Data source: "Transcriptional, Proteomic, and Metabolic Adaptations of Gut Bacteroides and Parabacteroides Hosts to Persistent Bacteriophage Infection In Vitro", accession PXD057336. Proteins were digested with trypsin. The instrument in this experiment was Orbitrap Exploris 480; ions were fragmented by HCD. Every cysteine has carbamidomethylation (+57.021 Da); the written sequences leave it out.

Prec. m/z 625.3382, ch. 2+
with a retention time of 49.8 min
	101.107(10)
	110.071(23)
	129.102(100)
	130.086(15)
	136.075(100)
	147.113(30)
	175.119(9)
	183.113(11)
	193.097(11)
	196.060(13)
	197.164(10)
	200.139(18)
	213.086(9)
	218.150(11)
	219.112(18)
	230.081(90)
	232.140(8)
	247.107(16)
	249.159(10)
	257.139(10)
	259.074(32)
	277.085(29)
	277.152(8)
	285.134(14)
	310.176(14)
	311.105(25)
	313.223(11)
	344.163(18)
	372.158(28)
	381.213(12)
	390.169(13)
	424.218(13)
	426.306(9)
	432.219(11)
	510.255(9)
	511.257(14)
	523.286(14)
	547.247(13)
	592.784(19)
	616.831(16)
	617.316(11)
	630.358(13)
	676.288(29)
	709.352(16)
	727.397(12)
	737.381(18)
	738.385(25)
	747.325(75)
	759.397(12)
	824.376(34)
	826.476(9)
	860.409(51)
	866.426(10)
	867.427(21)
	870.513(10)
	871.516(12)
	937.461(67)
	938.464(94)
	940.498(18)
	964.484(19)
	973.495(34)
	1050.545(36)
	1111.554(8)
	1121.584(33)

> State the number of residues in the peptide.
The peptide is 11 residues long.

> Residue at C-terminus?
Lysine, K.

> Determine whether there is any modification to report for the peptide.
Modifications to report: none.

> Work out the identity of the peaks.
147.113 (y1), 310.176 (y2), 424.218 (y3), 523.286 (y4), 709.352 (y6), 824.376 (y7), 937.461 (y8), 1050.545 (y9), 1121.584 (y10), 200.139 (b2), 313.223 (b3), 426.306 (b4), 727.397 (b7), 129.102 (y1-18), 130.086 (y1-17), 183.113 (b2-17), 101.107 (a1), 616.831 (prec-17^2+), 136.075 (imm(Y))

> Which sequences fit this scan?
KALLDADVNYK
Chance of being right: 0.90
Likely co-fragmented peptide: EM(+15.99)ILAEDAEGR (2+), giving 175.119 (y1), 232.140 (y2), 277.085 (b2), 390.169 (b3), 432.219 (y4), 547.247 (y5), 676.288 (y6), 747.325 (y7), 860.409 (y8), 973.495 (y9)